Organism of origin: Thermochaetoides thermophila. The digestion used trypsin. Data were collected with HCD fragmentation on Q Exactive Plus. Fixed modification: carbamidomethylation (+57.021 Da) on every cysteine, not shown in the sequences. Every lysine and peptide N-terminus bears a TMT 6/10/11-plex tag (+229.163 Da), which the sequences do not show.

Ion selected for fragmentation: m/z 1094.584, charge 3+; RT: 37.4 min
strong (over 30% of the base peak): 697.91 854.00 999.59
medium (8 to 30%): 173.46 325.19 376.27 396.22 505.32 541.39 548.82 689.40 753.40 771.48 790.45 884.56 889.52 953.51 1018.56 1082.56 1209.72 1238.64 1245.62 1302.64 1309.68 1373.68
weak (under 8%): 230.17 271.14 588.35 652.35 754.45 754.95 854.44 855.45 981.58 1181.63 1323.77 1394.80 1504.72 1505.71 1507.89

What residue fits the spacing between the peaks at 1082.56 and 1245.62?
The spacing comes out at 163.06. That corresponds to tyrosine (Y), residue mass 163.06.

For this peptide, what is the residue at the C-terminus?
Lysine (K)

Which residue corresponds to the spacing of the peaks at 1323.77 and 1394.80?
Gap: 71.03 | Match: alanine (A) | Residue mass: 71.04

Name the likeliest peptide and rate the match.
{"VLVTEIDPINALQAAMAGYEVTTM[+15.9949]EK": "firm"}

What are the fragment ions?
999.59 -> b7 | 1302.64 -> y9 | 884.56 -> b6 | 1238.64 -> y9-CH4SO | 1209.72 -> b9 | 325.19 -> int. PIN | 771.48 -> b5 | 790.45 -> y5-CH4SO | 1373.68 -> y10 | 953.51 -> y6 | 689.40 -> y4-CH4SO | 505.32 -> y2 | 889.52 -> y6-CH4SO | 753.40 -> y4 | 376.27 -> y1 | 1309.68 -> y10-CH4SO | 1082.56 -> y7 | 541.39 -> b3 | 1018.56 -> y7-CH4SO | 396.22 -> int. PINA | 1245.62 -> y8 | 1507.89 -> b12 | 1394.80 -> b11 | 588.35 -> y3-CH4SO | 652.35 -> y3 | 1181.63 -> y8-CH4SO | 1323.77 -> b10 | 981.58 -> b7-H2O | 230.17 -> intact tag | 271.14 -> int. QAA | 1505.71 -> y11 iso1 | 1504.72 -> y11